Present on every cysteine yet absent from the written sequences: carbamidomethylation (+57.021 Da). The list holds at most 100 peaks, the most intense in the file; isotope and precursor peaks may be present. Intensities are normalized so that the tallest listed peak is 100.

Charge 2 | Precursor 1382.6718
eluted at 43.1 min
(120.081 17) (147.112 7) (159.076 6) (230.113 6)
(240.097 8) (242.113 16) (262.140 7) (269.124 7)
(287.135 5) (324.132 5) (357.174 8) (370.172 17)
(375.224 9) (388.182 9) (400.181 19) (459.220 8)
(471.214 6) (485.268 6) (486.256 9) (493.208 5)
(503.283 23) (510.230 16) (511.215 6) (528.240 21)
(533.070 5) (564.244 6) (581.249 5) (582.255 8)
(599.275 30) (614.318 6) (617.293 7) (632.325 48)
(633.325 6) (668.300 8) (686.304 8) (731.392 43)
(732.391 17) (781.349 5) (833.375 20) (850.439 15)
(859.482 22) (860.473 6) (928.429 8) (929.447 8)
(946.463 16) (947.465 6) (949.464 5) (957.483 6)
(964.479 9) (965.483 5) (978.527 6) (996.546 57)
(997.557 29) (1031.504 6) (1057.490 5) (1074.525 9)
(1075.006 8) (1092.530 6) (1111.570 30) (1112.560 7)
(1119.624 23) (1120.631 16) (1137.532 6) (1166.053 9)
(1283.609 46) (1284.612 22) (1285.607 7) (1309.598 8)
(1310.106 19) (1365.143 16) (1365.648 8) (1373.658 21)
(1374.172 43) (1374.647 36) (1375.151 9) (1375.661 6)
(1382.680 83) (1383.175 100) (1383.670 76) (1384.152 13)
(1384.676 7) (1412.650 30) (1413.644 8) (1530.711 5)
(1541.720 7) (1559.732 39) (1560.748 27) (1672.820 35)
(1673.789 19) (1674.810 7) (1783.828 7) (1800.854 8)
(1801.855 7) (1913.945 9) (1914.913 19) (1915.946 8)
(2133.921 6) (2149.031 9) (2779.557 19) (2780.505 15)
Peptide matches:
#1 GTTGTQASFLQLFEGDDHKVEQLDK (high)
Theoretical neutral mass: 2763.3352 Da
Precursor mass error: -2.2 ppm
Bond coverage: 17 of 24
From protein: Adenylosuccinate lyase (ADSL, P30566)
Matched peaks:
- y1, 147.11
- y2, 262.14
- y3, 375.22
- y4, 503.28
- y5, 632.33
- y6, 731.39
- y7, 859.48
- y8, 996.55
- y9, 1111.57
- y11, 1283.61
- y12, 1412.65
- y13, 1559.73
- y14, 1672.82
- y15, 1800.85
- y16, 1913.95
- y16^2, 957.48
- y18^2, 1074.53
- b2, 159.08
- b7, 617.29
- b10, 964.48
- b11, 1092.53
- b24^2, 1309.60
- y4-H2O, 485.27
- y4-NH3, 486.26
- y5-H2O, 614.32
- y8-H2O, 978.53
- y13-H2O, 1541.72
- y15-NH3, 1783.83
- b3-H2O, 242.11
- b5-H2O, 400.18
- b6-H2O, 528.24
- b7-H2O, 599.28
- b8-H2O, 686.30
- b9-H2O, 833.38
- b10-H2O, 946.46
- precursor-H2O^2, 1373.66
- precursor-NH3^2, 1374.17
- precursor^2, 1382.68
- internal-TQ, 230.11
- internal-GTQ-H2O, 269.12
- internal-GTQ, 287.14
- internal-VEQ, 357.17
- internal-TGTQ, 388.18
- immonium F, 120.08
- y5+i, 633.33
- y6+i, 732.39
- b10-H2O+i, 947.47
- b10+i, 965.48
- y8+i, 997.56
- y11+i, 1284.61
- y11+2i, 1285.61
- b24^2+i, 1310.11
- precursor^2+i, 1383.18
- precursor^2+2i, 1383.67
- y12+i, 1413.64
- y13+i, 1560.75
- y15+i, 1801.86

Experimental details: Biological source: Homo sapiens. The sample: run type: fraction series; strain: HCCLM3; material: cells; health: hepatocellular carcinoma; method: Q Exactive, data-dependent LC-MS/MS. Spectra were acquired by HCD fragmentation.